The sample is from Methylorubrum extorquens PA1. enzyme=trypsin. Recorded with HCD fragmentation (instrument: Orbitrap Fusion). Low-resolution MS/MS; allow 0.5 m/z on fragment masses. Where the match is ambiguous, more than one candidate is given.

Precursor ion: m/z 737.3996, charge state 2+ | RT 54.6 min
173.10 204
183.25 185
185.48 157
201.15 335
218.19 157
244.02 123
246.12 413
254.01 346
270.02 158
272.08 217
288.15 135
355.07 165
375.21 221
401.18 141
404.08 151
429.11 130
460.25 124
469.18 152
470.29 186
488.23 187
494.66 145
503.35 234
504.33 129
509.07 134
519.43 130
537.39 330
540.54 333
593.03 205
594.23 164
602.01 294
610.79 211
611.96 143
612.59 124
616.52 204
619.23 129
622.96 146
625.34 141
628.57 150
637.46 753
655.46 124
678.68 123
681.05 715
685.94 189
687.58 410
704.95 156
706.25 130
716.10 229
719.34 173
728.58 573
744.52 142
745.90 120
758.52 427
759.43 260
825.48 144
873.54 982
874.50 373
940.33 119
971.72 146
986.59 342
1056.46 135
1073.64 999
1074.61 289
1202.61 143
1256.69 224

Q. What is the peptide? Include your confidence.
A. LSAESLDAALKEAR (99%)

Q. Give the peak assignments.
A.
m/z 1073.64: y10
m/z 873.54: y8
m/z 637.46: y12^2
m/z 681.05: y13^2
m/z 728.58: prec-H2O^2
m/z 758.52: y7
m/z 246.12: y2
m/z 687.58: y6
m/z 874.50: y8 13C
m/z 986.59: y9
m/z 201.15: b2
m/z 537.39: y10^2
m/z 602.01: y11^2
m/z 1074.61: y10 13C
m/z 759.43: y7 13C
m/z 503.35: y4
m/z 1256.69: y12-NH3
m/z 375.21: y3
m/z 272.08: b3
m/z 173.10: a2
m/z 616.52: y5
m/z 488.23: b5
m/z 470.29: b5-H2O
m/z 1202.61: y11
m/z 401.18: b4
m/z 460.25: a5

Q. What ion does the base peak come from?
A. m/z 1073.64 is identified as y10, representing the last 10 residues (SLDAALKEAR), charge 1+.

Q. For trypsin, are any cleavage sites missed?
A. The enzyme failed to cut after K11, giving a count of 1.